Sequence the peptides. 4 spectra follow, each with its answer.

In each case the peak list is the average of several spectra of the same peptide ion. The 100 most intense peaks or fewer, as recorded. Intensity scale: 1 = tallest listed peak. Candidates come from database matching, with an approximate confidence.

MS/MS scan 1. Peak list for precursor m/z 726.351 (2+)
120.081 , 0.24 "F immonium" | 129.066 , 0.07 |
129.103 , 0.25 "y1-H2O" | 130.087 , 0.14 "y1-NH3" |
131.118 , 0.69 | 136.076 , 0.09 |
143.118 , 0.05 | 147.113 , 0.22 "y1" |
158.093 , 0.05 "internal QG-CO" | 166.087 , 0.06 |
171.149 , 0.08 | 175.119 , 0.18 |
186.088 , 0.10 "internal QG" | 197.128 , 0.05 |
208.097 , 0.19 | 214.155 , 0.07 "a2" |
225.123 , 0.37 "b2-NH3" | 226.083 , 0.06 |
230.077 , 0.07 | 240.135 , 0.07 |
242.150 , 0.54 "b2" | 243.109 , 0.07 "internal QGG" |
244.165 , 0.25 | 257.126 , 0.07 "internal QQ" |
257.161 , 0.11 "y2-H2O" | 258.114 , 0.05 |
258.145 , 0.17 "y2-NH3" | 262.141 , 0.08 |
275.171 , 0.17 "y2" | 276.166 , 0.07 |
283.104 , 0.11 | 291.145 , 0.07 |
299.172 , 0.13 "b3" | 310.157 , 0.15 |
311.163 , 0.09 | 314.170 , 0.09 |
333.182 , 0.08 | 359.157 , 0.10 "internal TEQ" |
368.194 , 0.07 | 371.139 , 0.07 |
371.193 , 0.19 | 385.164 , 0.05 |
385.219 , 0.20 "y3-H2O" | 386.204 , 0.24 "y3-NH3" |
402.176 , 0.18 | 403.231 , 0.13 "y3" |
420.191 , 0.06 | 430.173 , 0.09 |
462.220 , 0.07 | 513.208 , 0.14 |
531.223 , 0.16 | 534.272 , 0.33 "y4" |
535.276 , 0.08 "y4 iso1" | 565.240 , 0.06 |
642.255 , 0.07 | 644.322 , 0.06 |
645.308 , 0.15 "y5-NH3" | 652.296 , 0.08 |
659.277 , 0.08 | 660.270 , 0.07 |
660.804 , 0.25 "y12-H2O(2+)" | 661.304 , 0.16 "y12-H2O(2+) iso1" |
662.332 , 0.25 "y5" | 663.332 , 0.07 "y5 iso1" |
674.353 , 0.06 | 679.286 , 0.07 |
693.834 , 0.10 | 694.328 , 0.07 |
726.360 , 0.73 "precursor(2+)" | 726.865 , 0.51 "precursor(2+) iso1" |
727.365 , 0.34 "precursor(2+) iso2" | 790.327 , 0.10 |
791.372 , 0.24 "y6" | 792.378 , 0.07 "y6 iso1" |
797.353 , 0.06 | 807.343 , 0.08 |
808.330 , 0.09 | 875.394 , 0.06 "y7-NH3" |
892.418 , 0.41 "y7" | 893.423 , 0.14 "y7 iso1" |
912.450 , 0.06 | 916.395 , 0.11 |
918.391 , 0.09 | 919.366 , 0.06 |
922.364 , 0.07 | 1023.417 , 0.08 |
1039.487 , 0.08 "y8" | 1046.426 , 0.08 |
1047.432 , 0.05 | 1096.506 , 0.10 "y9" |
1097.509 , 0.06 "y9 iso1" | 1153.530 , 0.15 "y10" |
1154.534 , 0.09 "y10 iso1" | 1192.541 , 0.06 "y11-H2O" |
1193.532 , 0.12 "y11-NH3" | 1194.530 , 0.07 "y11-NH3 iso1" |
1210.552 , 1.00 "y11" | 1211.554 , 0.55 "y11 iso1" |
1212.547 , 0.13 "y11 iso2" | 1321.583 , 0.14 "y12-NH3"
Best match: IQGGGFTEQMQQK - 99%
Bonds covered: 11 of 12
Protein: Peptidyl-prolyl cis-trans isomerase A (ppiA, P0AFL3)

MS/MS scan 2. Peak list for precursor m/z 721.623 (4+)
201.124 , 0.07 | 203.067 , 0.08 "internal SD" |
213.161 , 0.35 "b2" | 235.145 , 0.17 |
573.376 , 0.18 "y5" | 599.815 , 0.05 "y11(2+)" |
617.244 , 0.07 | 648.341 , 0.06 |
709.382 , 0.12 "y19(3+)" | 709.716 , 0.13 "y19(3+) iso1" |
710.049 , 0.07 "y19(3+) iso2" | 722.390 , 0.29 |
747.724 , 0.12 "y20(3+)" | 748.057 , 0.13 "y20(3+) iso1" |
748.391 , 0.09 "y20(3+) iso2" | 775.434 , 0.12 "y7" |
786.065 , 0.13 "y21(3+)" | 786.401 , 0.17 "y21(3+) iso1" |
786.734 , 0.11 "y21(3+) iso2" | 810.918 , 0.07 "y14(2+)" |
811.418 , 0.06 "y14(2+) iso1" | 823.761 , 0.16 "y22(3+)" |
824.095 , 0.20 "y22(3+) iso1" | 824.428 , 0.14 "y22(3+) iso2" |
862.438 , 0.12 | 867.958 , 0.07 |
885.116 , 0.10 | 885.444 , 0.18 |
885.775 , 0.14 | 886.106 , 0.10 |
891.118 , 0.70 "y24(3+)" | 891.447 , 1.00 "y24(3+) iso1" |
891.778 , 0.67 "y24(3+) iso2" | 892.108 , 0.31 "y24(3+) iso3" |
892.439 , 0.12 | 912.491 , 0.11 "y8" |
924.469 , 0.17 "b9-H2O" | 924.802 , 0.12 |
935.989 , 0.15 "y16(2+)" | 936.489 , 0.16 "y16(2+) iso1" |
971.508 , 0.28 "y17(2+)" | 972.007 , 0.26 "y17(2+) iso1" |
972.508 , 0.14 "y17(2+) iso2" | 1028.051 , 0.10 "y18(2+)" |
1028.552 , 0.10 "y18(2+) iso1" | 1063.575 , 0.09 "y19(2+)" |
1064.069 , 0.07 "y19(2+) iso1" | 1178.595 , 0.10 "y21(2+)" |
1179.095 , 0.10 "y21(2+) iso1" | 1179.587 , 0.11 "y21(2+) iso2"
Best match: IVSDLDDAIAHIREHGTQHSDAILTR - 99%
Bonds covered: 13 of 25
Protein: Gamma-glutamyl phosphate reductase (proA, P07004)

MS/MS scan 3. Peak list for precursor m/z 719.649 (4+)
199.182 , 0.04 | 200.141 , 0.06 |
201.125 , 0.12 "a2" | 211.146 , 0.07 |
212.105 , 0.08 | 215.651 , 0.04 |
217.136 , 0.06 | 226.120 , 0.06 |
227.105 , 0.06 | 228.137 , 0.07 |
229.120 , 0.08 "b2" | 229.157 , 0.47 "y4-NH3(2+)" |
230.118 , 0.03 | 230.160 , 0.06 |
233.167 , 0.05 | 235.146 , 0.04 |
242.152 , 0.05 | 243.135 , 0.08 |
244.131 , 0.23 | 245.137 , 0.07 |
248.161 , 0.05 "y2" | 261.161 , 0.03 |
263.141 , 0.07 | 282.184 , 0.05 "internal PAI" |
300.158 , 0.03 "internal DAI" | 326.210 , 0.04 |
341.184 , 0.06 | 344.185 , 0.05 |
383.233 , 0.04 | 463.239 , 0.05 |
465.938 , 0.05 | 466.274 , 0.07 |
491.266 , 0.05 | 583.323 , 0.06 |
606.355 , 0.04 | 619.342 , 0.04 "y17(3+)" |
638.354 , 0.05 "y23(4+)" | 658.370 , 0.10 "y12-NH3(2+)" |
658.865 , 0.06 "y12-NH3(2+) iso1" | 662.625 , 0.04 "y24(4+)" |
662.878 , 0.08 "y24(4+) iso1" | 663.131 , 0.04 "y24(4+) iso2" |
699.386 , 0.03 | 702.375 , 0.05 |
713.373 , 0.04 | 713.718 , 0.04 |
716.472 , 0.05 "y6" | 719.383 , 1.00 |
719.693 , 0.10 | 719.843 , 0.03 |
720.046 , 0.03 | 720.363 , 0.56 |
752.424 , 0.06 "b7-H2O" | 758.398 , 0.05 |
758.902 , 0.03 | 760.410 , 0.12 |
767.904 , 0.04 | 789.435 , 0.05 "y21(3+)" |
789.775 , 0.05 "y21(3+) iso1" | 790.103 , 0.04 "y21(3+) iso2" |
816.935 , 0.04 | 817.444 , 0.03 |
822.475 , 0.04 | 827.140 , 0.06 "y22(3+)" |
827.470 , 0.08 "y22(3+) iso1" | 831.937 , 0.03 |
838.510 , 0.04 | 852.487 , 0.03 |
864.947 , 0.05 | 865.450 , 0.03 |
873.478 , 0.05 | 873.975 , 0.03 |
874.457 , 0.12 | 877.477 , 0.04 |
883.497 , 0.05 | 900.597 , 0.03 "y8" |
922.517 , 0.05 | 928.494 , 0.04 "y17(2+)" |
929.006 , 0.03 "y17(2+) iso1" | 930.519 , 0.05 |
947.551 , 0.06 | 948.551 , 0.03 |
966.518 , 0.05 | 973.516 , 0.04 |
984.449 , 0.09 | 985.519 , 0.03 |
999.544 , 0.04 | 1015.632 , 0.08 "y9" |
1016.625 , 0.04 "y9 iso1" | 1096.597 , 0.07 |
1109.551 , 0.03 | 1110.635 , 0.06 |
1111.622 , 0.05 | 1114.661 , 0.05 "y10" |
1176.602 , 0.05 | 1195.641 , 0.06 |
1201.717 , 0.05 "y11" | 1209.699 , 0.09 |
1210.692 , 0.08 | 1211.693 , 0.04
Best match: IDPAIIFHLHDTLGMSVDAINKLLTK - 90%
Bonds covered: 11 of 25
Protein: Acetate kinase (ackA, P0A6A3)

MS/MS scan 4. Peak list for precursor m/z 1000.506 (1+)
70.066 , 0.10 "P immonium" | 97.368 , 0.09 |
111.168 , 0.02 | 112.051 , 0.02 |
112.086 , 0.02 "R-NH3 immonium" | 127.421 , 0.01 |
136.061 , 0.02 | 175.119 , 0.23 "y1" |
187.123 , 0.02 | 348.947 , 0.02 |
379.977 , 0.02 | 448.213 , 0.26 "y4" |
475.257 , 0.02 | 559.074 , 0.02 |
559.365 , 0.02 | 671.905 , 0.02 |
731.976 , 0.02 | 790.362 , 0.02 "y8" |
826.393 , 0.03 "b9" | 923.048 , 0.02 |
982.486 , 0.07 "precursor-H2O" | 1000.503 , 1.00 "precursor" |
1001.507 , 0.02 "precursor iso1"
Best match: IPAGVDTGDR - 90%
Bonds covered: 3 of 9
Protein: Chaperone protein DnaJ (dnaJ, P08622)

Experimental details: Organism(s): Escherichia coli. The technique used to fragment the peptides was HCD.